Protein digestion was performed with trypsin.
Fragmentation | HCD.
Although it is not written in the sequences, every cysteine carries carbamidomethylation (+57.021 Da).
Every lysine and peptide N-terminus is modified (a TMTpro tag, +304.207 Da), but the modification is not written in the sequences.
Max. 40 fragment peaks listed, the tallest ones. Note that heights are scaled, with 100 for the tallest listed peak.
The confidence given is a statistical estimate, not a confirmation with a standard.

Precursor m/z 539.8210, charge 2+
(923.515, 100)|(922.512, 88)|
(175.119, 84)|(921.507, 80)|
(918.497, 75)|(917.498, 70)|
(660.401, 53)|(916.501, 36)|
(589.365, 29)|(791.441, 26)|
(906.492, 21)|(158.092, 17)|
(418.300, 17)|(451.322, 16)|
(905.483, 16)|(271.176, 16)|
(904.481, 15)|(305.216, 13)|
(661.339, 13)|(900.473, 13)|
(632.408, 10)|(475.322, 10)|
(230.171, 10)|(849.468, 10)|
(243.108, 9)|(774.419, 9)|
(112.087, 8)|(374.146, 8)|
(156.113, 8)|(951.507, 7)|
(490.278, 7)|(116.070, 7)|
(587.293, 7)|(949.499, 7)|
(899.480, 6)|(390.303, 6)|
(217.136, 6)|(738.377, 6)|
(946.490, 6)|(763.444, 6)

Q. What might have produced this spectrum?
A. LGNAMLR, 99%

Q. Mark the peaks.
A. y1 175.119, b4 660.401, b3 589.365, b5 791.441, y1-NH3 158.092, b1 418.300, y2-NH3 271.176, tag ion 305.216, y6 661.339, a4 632.408, b2 475.322, GNA internal 243.108, b5-NH3 774.419, immonium R-NH3 112.087, y4 490.278, y5-NH3 587.293, a1 390.303, a5 763.444

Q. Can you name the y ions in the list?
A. y1, y4 and y6.

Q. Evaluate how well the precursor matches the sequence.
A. The m/z should be 539.8217 in theory, so the error is -1.4 ppm.